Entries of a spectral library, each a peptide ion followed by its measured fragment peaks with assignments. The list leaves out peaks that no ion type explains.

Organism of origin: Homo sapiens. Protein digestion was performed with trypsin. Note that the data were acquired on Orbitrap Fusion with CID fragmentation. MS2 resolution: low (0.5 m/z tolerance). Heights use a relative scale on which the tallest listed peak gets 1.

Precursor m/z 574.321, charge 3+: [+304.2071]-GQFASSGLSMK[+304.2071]
451.31;0.86 [y1]
452.33;0.16 [y1 13C]
461.38;0.20 [b7-H2O 2+]
470.39;0.17 [b7 2+]
526.95;0.98 [b8 2+]
561.43;0.58 [b9-H2O 2+]
568.44;0.37 [prec-H2O 3+]
582.36;0.35 [y2]
583.31;0.08 [y2 13C]
627.00;1.00 [b10-H2O 2+]
635.98;0.19 [b10 2+]
651.36;0.06 [y3-H2O]
652.55;0.03 [y3-H2O 13C]
669.43;0.32 [y3]
670.43;0.07 [y3 13C]
708.44;0.08 [b4]
709.34;0.03 [b4 13C]
782.55;0.04 [y4]
795.52;0.05 [b5]
882.39;0.03 [b6]
939.49;0.10 [b7]
940.52;0.03 [b7 13C]
1121.62;0.03 [b9-H2O]
Estimated confidence: 99%

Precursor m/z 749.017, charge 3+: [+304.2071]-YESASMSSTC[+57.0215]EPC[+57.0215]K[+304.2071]
354.75;0.59 [y3 2+]
451.29;0.10 [y1]
499.42;0.10 [y5 2+]
530.75;0.09 [b7 2+]
597.38;0.03 [b2]
611.39;0.08 [y2]
616.02;0.38 [b9-H2O 2+]
624.86;0.04 [b9 2+]
636.80;0.04 [y8 2+]
695.97;0.18 [b10-H2O 2+]
708.45;1.00 [y3]
709.43;0.26 [y3 13C]
755.43;0.05 [b4]
769.48;0.11 [b11 2+]
837.50;0.12 [y4]
838.43;0.06 [y4 13C]
842.45;0.06 [b5]
898.09;0.03 [b13 2+]
973.52;0.13 [b6]
974.52;0.06 [b6 13C]
997.51;0.09 [y5]
998.59;0.04 [y5 13C]
1060.50;0.11 [b7]
1061.51;0.05 [b7 13C]
1147.56;0.07 [b8]
1148.56;0.04 [b8 13C]
1248.62;0.08 [b9]
1249.67;0.05 [b9 13C]
1408.64;0.04 [b10]
1537.66;0.18 [b11]
1538.70;0.10 [b11 13C]
Estimated confidence: 99%